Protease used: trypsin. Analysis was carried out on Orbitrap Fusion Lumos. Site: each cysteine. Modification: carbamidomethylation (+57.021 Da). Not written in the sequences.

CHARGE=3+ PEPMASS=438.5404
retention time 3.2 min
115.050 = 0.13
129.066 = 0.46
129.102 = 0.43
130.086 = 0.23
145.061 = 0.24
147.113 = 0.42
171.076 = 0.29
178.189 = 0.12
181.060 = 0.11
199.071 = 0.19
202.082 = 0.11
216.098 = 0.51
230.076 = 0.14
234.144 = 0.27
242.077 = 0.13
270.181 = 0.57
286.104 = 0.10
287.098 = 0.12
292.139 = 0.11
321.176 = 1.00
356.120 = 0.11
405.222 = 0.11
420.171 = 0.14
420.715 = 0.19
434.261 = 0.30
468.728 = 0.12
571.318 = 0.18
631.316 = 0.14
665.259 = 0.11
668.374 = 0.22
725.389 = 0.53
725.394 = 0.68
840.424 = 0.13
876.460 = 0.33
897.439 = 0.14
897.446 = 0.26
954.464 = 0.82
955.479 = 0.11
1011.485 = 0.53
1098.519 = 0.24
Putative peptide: TNSGGGDGPHISSK
Confidence: secure, 99%
PTMs: none
Chemical formula: C52H84N18O22
Calculated mass: 1312.6008 Da
Share of listed intensity explained: 70%
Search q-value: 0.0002
Observed mass: 1312.599 Da
Order taken from the database: T1-N2
Matched peaks: 115.05 -> int GG | 129.10 -> y1-H2O | 130.09 -> y1-NH3 | 145.06 -> int SG | 147.11 -> y1 | 199.07 -> b2-NH3 | 202.08 -> int NS | 216.10 -> b2 | 230.08 -> int GGD | 234.14 -> y2 | 286.10 -> b3-NH3 | 287.10 -> int GGGD | 292.14 -> int GPH | 321.18 -> y3 | 405.22 -> int GPHI | 420.72 -> y8^2 | 434.26 -> y4 | 468.73 -> y10-H2O^2 | 571.32 -> y5 | 668.37 -> y6 | 725.39 -> y7 | 840.42 -> y8 | 897.45 -> y9 | 954.46 -> y10 | 1011.49 -> y11 | 1098.52 -> y12